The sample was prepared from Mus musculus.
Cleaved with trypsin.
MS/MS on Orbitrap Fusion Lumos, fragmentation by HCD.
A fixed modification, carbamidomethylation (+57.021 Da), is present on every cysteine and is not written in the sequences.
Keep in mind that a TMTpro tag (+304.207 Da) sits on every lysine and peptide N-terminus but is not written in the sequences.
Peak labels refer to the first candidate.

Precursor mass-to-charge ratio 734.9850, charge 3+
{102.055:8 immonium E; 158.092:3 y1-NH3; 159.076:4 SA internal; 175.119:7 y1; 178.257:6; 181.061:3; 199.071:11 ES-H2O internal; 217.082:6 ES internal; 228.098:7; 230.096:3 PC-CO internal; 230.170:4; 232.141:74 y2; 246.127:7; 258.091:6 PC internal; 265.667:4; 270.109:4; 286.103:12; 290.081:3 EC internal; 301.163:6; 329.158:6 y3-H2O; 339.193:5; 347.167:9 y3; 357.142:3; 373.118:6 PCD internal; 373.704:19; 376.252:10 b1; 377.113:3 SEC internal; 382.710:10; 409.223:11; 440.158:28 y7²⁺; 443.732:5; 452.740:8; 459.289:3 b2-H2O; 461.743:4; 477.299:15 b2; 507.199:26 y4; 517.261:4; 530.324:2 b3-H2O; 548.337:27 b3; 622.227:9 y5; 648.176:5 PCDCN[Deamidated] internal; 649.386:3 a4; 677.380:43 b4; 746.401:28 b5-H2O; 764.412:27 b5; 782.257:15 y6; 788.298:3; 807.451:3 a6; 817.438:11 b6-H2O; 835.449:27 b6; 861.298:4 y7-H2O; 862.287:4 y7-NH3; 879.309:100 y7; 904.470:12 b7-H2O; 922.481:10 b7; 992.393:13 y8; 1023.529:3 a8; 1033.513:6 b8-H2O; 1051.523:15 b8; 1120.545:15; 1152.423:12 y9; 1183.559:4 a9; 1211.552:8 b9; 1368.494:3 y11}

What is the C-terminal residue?
Arginine, symbol R.

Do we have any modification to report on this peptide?
Yes, deamidation on N15.

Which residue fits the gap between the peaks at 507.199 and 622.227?
A difference of 115.028 is observed; it matches aspartate (D), residue mass 115.027.

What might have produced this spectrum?
ATAESASECLPCDCN[Deamidated]GR (prob. 99%)

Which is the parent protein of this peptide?
Laminin subunit gamma-1 (Lamc1, F8VQJ3), residues 329 to 345.

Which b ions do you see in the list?
b1, b2, b3, b4, b5, b6, b7, b8 and b9.

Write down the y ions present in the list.
y1, y2, y3, y4, y5, y6, y7, y8, y9 and y11.